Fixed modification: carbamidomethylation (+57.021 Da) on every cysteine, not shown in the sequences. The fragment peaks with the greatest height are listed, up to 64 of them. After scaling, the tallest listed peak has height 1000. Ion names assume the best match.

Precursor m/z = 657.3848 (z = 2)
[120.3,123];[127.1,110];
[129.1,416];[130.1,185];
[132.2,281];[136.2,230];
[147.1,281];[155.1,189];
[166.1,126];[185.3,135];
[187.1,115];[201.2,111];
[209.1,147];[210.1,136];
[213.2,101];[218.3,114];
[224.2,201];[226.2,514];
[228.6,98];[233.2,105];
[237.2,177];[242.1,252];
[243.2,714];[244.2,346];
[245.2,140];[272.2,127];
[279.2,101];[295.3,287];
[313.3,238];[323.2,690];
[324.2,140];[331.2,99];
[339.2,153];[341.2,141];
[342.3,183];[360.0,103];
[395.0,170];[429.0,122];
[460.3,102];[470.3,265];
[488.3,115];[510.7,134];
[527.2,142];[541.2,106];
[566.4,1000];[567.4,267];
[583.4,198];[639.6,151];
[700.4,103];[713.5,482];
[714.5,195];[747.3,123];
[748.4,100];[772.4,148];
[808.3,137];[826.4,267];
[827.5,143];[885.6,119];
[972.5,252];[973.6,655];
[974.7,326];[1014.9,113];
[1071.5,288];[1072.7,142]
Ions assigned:
ion	m/z
y9	973.6
b2 +KL	242.1
b3 +V	341.2
b7	713.5
b2-H2O	224.2
b3-H2O	323.2
a3	313.3
b6-NH3 or y5-H2O	583.4
y9 M+1	974.7
Likeliest peptide: KLVAMGIPESLR, probability 90%
Molecular formula: C58H104N16O16S; Theoretical neutral mass: 1312.7537 Da; Intensity explained: 23%; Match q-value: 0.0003; Organism: Homo sapiens; Precursor neutral mass: 1312.755 Da; Residues whose order the peaks leave open: K1-L2, A4-I7, P8-R12

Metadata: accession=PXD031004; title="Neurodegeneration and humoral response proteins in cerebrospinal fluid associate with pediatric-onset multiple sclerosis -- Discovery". Source species: Homo sapiens. Sample details: material: cerebrospinal fluid; time: first demyelinating attack. The proteins had been digested by trypsin. Spectra were acquired on Orbitrap Fusion. Low-resolution MS/MS; allow 0.5 m/z on fragment masses.